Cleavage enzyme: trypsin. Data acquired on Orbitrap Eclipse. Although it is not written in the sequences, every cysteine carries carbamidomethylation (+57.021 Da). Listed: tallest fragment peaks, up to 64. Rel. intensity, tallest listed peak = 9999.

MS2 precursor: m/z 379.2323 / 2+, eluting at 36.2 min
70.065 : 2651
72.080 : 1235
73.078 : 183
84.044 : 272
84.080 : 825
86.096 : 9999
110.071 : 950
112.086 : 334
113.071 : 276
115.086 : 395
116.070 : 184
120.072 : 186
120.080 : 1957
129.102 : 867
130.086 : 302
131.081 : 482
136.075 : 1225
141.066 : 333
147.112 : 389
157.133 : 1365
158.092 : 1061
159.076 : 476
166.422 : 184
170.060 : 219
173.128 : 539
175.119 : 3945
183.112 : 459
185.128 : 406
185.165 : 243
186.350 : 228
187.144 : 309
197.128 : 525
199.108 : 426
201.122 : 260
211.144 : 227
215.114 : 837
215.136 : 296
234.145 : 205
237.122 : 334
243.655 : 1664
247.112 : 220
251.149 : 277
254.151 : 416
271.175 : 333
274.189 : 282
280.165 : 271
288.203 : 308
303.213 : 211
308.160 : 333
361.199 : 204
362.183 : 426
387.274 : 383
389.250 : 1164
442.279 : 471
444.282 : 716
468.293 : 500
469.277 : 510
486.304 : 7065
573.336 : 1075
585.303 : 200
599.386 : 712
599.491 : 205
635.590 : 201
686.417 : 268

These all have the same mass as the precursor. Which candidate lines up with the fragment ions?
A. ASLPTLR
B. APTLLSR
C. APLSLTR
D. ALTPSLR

A, peptide ASLPTLR. The matched b and y ions number 8 for A, 2 for B, 3 for C and 5 for D.

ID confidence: 0.99
Annotation: {"y1": 175.12, "y2": 288.20, "y3": 389.25, "y4": 486.30, "y4^2": 243.66, "y5": 599.39, "y6": 686.42, "b2": 159.08, "y1-NH3": 158.09, "y2-NH3": 271.18, "y4-H2O": 468.29, "y4-NH3": 469.28, "b2-H2O": 141.07, "b3-H2O": 254.15, "a2": 131.08, "internal-SL-CO": 173.13, "internal-SL-H2O": 183.11, "internal-PT": 199.11, "internal-SL": 201.12, "internal-LP": 211.14, "immonium P": 70.07, "immonium L/I": 86.10, "immonium R-NH3": 112.09}